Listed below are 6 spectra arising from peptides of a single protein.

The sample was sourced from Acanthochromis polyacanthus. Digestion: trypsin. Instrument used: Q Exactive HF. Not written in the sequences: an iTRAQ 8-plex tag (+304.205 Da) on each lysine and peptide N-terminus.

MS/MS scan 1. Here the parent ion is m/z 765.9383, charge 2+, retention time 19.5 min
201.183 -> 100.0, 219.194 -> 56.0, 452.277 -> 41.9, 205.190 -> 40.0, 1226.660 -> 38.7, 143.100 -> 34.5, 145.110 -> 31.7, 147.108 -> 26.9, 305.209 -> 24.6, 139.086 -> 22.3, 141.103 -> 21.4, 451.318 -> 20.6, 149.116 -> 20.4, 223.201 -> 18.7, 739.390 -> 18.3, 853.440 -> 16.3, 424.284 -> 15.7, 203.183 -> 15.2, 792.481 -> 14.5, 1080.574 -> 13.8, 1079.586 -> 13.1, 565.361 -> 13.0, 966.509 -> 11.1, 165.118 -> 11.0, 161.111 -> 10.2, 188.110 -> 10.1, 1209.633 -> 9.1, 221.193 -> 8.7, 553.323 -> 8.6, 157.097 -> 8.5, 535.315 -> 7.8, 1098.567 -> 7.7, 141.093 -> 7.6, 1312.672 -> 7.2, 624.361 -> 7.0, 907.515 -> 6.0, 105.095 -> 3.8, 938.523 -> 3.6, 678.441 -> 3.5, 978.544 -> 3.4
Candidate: FTADNLNK
Estimated confidence: high, 99%
What each peak is: 305.21 = whole tag | 424.28 = a1 | 451.32 = y1 | 452.28 = b1 | 535.32 = b2-H2O | 553.32 = b2 | 565.36 = y2 | 624.36 = b3 | 678.44 = y3 | 739.39 = b4 | 792.48 = y4 | 853.44 = b5 | 907.52 = y5 | 938.52 = a6 | 966.51 = b6 | 978.54 = y6 | 1079.59 = y7 | 1080.57 = b7

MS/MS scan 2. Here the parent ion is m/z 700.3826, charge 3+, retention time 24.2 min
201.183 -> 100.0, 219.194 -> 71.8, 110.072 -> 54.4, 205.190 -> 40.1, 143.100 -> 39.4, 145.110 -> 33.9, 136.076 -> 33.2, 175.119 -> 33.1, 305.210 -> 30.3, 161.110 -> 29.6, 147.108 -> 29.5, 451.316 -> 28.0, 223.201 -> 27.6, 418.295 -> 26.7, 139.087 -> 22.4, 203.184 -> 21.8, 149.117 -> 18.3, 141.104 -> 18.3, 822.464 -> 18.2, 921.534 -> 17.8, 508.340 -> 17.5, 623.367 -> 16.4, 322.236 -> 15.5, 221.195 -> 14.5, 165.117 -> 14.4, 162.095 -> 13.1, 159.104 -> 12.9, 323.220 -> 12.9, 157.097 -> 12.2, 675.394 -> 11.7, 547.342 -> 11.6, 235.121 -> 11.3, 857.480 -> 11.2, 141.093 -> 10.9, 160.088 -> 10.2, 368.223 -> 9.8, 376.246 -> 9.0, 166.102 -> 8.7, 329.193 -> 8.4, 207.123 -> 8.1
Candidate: IEQFVYASPHDGK
Estimated confidence: high, 99%
What each peak is: 110.07 = imm H | 136.08 = imm Y | 305.21 = whole tag | 418.30 = b1 | 451.32 = y1 | 508.34 = y2 | 547.34 = b2 | 623.37 = y3 | 675.39 = b3 | 822.46 = b4 | 857.48 = y5 | 921.53 = b5

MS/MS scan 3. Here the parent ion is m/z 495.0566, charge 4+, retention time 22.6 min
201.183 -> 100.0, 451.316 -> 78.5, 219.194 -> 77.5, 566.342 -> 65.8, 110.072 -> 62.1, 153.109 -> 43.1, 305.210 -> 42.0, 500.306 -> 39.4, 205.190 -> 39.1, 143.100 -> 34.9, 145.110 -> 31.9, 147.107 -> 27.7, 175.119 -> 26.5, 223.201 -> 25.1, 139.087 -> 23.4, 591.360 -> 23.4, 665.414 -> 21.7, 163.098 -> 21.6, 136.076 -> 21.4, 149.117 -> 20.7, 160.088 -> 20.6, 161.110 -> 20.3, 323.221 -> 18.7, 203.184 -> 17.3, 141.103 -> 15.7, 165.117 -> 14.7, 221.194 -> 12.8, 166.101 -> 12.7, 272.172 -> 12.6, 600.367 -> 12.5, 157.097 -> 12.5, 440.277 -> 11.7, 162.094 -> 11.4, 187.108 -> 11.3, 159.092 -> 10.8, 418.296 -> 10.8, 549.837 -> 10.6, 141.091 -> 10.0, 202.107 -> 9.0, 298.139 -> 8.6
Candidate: FKDVTLVDK
Estimated confidence: high, 99%
What each peak is: 305.21 = whole tag | 440.28 = y5(2+) | 451.32 = y1 | 500.31 = b3(2+) | 549.84 = b4(2+) | 566.34 = y2 | 591.36 = b5-H2O(2+) | 600.37 = b5(2+) | 665.41 = y3

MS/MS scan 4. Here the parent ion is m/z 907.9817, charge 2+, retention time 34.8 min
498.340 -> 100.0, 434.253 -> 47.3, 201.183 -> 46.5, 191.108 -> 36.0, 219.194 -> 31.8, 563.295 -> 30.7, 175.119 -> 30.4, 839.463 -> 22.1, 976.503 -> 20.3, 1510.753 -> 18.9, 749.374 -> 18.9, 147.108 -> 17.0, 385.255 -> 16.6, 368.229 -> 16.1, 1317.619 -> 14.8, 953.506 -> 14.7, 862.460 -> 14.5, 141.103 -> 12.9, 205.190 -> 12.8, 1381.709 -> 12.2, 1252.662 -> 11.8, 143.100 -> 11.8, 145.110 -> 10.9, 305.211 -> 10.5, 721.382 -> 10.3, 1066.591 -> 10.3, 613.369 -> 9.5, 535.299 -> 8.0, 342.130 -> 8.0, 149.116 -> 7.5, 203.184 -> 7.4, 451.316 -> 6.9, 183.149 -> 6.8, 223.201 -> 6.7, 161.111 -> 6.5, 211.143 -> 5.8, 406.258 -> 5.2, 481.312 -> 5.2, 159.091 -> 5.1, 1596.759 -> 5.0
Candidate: EEWLNPEDLPIR
Estimated confidence: high, 99%
What each peak is: 159.09 = imm W | 175.12 = y1 | 183.15 = internal LP-CO | 211.14 = internal LP | 305.21 = whole tag | 342.13 = internal PED | 368.23 = y3-NH3 | 385.26 = y3 | 406.26 = a1 | 434.25 = b1 | 481.31 = y4-NH3 | 498.34 = y4 | 535.30 = a2 | 563.30 = b2 | 613.37 = y5 | 721.38 = a3 | 749.37 = b3 | 839.46 = y7 | 862.46 = b4 | 953.51 = y8 | 976.50 = b5 | 1066.59 = y9 | 1252.66 = y10 | 1317.62 = b8 | 1381.71 = y11 | 1510.75 = b10-NH3

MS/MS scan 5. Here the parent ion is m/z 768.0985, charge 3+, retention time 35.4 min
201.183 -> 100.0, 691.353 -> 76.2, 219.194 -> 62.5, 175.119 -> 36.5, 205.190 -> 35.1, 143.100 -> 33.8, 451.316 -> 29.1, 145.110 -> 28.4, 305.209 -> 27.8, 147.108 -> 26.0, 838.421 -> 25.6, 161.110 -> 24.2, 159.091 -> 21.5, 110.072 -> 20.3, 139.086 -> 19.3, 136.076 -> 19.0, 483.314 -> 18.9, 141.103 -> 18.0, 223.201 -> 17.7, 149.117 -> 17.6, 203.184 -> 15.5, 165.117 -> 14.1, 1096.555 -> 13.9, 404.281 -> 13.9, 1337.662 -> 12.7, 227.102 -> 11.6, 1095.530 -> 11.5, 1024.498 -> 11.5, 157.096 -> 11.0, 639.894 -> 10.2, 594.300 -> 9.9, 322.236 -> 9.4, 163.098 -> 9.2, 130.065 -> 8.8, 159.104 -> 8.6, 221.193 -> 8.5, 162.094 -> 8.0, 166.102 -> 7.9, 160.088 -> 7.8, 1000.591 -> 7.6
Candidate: KLDLEAWFPGSGAFR
Estimated confidence: high, 99%
What each peak is: 159.09 = imm W | 175.12 = y1 | 483.31 = b3(2+) | 594.30 = y6 | 639.89 = b6(2+) | 691.35 = y7 | 838.42 = y8 | 1024.50 = y9 | 1095.53 = y10 | 1337.66 = y12

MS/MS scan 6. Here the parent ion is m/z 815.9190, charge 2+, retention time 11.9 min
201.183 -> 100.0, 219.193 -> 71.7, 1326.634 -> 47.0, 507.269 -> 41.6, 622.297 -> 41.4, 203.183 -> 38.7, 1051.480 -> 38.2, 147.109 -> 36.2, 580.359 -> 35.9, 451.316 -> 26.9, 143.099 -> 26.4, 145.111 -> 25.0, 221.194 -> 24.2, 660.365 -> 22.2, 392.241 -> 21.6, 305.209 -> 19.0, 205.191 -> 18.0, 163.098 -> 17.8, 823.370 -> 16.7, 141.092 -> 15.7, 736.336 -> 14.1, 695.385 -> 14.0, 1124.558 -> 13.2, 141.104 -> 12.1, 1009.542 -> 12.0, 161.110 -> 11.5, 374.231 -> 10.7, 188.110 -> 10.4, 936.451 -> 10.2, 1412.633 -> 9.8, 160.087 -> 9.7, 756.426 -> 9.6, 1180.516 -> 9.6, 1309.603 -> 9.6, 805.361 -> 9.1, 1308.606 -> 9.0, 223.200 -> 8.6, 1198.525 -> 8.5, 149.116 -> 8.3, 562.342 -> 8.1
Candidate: SDDNSIDEK
Estimated confidence: high, 99%
What each peak is: 305.21 = whole tag | 392.24 = b1 | 451.32 = y1 | 507.27 = b2 | 562.34 = y2-H2O | 580.36 = y2 | 622.30 = b3 | 695.39 = y3 | 736.34 = b4 | 805.36 = b5-H2O | 823.37 = b5 | 936.45 = b6 | 1009.54 = y6 | 1051.48 = b7 | 1124.56 = y7 | 1180.52 = b8

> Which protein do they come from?
Serine--tRNA ligase, cytoplasmic (A0A3Q1EGF7).

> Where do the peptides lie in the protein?
FKDVTLVDK (27-35), FTADNLNK (48-55), SDDNSIDEK (258-266), EEWLNPEDLPIR (282-293), IEQFVYASPHDGK (324-336), KLDLEAWFPGSGAFR (376-390).

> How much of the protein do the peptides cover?
The peptides cover 66 of the 516 residues, i.e. 13%.